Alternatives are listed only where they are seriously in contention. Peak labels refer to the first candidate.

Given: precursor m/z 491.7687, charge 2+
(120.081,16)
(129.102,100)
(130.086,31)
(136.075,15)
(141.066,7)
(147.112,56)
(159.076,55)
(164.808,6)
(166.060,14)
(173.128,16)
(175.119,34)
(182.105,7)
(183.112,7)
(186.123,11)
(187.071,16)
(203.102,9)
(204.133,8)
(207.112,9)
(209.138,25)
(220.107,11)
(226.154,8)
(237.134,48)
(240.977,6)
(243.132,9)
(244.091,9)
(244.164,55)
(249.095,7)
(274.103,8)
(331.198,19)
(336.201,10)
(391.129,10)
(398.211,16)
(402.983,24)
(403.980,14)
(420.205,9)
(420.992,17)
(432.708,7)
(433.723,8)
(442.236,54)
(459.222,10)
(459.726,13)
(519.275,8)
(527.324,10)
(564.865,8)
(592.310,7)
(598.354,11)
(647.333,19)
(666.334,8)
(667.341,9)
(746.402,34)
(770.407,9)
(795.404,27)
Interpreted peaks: 147.112 -> y1, 420.205 -> y4, 519.275 -> y5, 647.333 -> y6, 746.402 -> y7, 442.236 -> y8++, 237.134 -> b2, 336.201 -> b3, 129.102 -> y1-H2O, 130.086 -> y1-NH3, 433.723 -> y8-NH3++, 209.138 -> a2, 274.103 -> internal-SGE
Sequences that fit:
#1 VHVQVSGEK (99%)
Theoretical neutral mass: 981.5243 Da | Precursor mass error: -1.5 ppm | Intensity explained: 43% | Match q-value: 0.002 | Observed mass: 981.523 Da | Order not shown by the fragments: S6-E8

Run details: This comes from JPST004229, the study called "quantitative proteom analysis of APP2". Origin (species): Arabidopsis thaliana. The proteins had been digested by trypsin. Fragment spectra were generated by HCD and measured on Orbitrap Exploris 480.